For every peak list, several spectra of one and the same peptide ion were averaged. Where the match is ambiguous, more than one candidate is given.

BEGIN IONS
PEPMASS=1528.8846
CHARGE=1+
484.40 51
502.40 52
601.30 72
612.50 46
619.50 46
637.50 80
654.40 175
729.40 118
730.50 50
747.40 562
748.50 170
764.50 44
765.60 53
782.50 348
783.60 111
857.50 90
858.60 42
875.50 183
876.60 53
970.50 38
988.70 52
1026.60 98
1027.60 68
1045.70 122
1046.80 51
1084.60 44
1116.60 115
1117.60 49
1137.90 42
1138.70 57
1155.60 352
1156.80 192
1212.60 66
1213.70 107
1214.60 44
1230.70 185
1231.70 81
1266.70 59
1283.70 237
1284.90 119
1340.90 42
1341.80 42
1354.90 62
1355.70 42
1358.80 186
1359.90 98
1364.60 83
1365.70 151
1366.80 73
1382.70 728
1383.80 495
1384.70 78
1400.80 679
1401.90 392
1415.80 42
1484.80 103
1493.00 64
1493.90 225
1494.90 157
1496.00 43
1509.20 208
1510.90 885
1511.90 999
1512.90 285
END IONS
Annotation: {"747.40": "y6", "875.50": "y7 +K", "1045.70": "y9 +GL", "1116.60": "y10 +A", "1230.70": "y11 +N", "1358.80": "y12 +K", "1415.80": "y13 +G", "654.40": "b7", "782.50": "b8 +K", "1026.60": "b10 +PF", "1155.60": "b11 +E", "1283.70": "b12 +Q", "1382.70": "b13 +V", "729.40": "y6-H2O", "857.50": "y7-H2O", "1213.70": "y11-NH3", "764.50": "b8-H2O", "1510.90": "precursor-H2O", "1511.90": "precursor-NH3", "730.50": "y6-H2O M+1", "748.50": "y6 M+1", "783.60": "b8 M+1", "858.60": "y7-H2O M+1", "876.60": "y7 M+1", "1027.60": "b10 M+1", "1046.80": "y9 M+1", "1117.60": "y10 M+1", "1214.60": "y11-NH3 M+1", "1231.70": "y11 M+1", "1359.90": "y12 M+1", "1383.80": "b13 M+1"}
Top hit: LGKNAGLKPFEQVK (high)
Formula: C70H117N19O19; Theoretical neutral mass: 1527.8773 Da; Matched intensity: 64%; Bond coverage: 11 of 13

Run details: Species: Rattus norvegicus. Which fragmentation method? CID. Fragment tolerance: 0.5 m/z.